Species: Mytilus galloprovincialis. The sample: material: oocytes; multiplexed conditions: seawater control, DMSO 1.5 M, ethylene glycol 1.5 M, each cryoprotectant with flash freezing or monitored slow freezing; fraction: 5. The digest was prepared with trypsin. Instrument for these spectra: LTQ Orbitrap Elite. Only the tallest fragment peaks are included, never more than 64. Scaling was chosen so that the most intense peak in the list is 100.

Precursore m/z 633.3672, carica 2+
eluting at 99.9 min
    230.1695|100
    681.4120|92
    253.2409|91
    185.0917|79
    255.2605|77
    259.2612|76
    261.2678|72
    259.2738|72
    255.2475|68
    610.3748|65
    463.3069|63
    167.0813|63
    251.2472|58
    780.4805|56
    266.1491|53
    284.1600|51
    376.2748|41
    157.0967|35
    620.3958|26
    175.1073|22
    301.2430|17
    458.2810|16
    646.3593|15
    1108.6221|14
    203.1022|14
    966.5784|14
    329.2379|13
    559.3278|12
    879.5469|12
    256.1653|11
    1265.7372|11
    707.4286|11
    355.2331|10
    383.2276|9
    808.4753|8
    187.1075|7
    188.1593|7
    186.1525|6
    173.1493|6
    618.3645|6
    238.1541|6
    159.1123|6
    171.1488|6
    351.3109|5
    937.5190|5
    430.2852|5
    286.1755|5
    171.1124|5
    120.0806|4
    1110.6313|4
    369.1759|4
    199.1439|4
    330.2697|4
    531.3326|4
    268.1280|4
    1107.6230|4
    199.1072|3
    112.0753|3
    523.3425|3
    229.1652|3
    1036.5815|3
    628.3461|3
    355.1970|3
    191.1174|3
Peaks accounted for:
* 120.0806 = imm(F)
* 175.1073 = a2
* 185.0917 = b2-H2O
* 203.1022 = b2
* 230.1695 = tag ion
* 266.1491 = int. PSV-H2O
* 284.1600 = int. PSV
* 286.1755 = int. SVV
* 369.1759 = b4-H2O
* 376.2748 = y1
* 383.2276 = int. PSVV
* 463.3069 = y2
* 610.3748 = y3
* 681.4120 = y4
* 780.4805 = y5
* 879.5469 = y6
* 966.5784 = y7
Top hit: TTPSVVAFSK(tmt) (0.99)
Modifications: a TMT 6/10/11-plex tag on K10; Precursor mass error: -2.5 ppm; Bond coverage: 8 of 9; Protein match: Molecular chaperone DnaK (MGAL_10B029984, A0A8B6FW92); Protein positions: 84-93; Taxon: Mytilus galloprovincialis